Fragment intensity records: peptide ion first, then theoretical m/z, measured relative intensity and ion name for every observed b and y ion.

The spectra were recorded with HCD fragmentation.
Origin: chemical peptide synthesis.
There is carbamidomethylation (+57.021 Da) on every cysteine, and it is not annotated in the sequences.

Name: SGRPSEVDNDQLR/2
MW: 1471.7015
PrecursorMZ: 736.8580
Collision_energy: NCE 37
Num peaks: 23
145.061 11 b_2
175.119 65 y_1
288.203 10 y_2
301.162 81 b_3
414.696 6 b_8^2+
416.262 100 y_3
471.717 4 b_9^2+
529.231 11 b_10^2+
531.289 9 y_4
586.781 24 y_10^2+
614.289 28 b_6
645.331 87 y_5
713.358 14 b_7
760.358 26 y_6
828.385 77 b_8
859.427 25 y_7
942.428 12 b_9
988.469 14 y_8
1057.454 93 b_10
1075.501 25 y_9
1172.554 94 y_10
1185.513 20 b_11
1298.597 6 b_12

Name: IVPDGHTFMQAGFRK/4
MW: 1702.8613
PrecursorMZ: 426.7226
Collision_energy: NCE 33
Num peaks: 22
147.113 18 y_1
213.160 34 b_2
225.645 2 y_3^2+
254.156 9 y_4^2+
289.674 11 y_5^2+
303.214 5 y_2
353.703 2 y_6^2+
419.224 7 y_7^2+
465.559 3 y_12^3+
492.758 6 y_8^2+
497.910 16 y_13^3+
507.304 75 y_4
543.282 8 y_9^2+
578.341 100 y_5
611.811 7 y_10^2+
640.322 11 y_11^2+
697.835 22 y_12^2+
706.399 56 y_6
746.362 3 y_13^2+
837.440 30 y_7
984.508 17 y_8
1085.556 14 y_9

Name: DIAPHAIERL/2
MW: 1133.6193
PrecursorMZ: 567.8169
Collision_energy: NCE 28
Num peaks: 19
132.102 1 y_1
229.118 26 b_2
288.203 2 y_2
300.155 7 b_3
369.716 31 y_6^2+
417.246 3 y_3
418.243 100 y_7^2+
453.761 32 y_8^2+
502.270 3 b_9^2+
510.303 9 y_9^2+
530.330 7 y_4
534.267 2 b_5
601.367 18 y_5
605.304 2 b_6
718.388 1 b_7
738.426 8 y_6
835.478 33 y_7
847.431 1 b_8
906.516 8 y_8

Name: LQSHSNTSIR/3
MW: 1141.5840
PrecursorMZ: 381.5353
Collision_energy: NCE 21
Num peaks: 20
175.119 4 y_1
233.624 2 b_4^2+
238.645 1 y_4^2+
242.150 14 b_2
277.140 2 b_5^2+
288.203 3 y_2
334.162 3 b_6^2+
339.182 1 y_6^2+
375.235 11 y_3
384.685 1 b_7^2+
407.712 15 y_7^2+
451.228 100 y_8^2+
466.241 2 b_4
476.283 9 y_4
515.257 59 y_9^2+
590.326 8 y_5
667.316 1 b_6
677.358 21 y_6
768.363 1 b_7
814.417 4 y_7

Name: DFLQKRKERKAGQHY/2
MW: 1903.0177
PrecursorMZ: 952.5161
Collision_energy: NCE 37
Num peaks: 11
263.103 33 b_2
319.140 53 y_2
376.187 12 b_3
504.220 15 y_4
575.257 11 y_5
665.391 14 b_10^2+
729.420 15 b_12^2+
859.453 26 y_7
861.979 40 b_14^2+
895.003 100 y_14^2+
1116.591 19 y_9

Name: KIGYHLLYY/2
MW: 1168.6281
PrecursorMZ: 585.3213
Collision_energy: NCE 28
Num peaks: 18
182.081 32 y_1
242.186 4 b_2
299.208 1 b_3
300.169 5 b_5^2+
345.145 100 y_2
356.711 26 b_6^2+
413.253 52 b_7^2+
458.229 4 y_3
462.271 3 b_4
494.784 56 b_8^2+
599.330 22 b_5
708.372 7 y_5
712.414 36 b_6
825.498 90 b_7
871.435 1 y_6
928.456 13 y_7
988.561 19 b_8
1041.540 8 y_8

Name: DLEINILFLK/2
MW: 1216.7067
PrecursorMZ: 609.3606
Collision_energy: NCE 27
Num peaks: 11
147.113 24 y_1
229.118 100 b_2
260.197 22 y_2
358.161 87 b_3
407.265 31 y_3
471.245 13 b_4
520.349 39 y_4
698.372 25 b_6
747.476 92 y_6
860.560 88 y_7
989.603 98 y_8

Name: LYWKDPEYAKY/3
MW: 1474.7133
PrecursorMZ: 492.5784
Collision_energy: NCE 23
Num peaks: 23
182.081 3 y_1
272.642 1 y_4^2+
277.155 14 b_2
310.176 3 y_2
353.682 1 b_5^2+
381.213 2 y_3
385.690 4 y_6^2+
402.208 1 b_6^2+
443.203 1 y_7^2+
463.234 1 b_3
466.729 2 b_7^2+
507.251 6 y_8^2+
544.277 7 y_4
548.261 1 b_8^2+
600.290 100 y_9^2+
673.319 2 y_5
681.822 38 y_10^2+
706.356 2 b_5
770.372 8 y_6
803.409 1 b_6
885.399 7 y_7
932.451 1 b_7
1013.494 3 y_8